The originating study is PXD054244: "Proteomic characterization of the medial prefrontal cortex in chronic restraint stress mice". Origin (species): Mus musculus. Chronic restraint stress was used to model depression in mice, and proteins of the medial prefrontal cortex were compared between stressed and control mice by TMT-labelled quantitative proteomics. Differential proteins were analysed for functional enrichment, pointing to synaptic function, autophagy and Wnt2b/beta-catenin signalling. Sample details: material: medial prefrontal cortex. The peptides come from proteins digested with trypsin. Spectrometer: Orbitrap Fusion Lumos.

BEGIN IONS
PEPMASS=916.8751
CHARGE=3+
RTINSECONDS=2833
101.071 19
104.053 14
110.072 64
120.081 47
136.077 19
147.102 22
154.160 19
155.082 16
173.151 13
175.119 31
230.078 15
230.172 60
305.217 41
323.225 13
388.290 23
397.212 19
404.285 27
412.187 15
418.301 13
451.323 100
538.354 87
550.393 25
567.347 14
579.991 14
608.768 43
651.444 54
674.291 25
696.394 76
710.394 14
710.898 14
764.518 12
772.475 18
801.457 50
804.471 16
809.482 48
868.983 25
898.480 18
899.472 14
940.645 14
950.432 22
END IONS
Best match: [TMTpro]-VYEIPGLEPITYEGK[TMTpro]K[TMTpro]
Confidence in the match: 90%
Modifications: a TMTpro tag on the N-terminus, a TMTpro tag on K15 and a TMTpro tag on K16
Molecular formula: C110[13C]21H209N21[15N]6O35
Matched intensity: 32%
Precursor neutral mass: 2747.603 Da
Residues whose order the peaks leave open: P5-E8, P9-E13, G14-K15
Fragment matches: 451.32 [y1 +K[TMTpro]] | 940.65 [y3 +GK[TMTpro]] | 772.48 [y8^2] | 404.29 [b1 +[TMTpro]-V] | 567.35 [b2 +Y] | 696.39 [b3 +E] | 809.48 [b4 +I] | 397.21 [int. EIPG] | 136.08 [imm Y] | 305.22 [intact tag]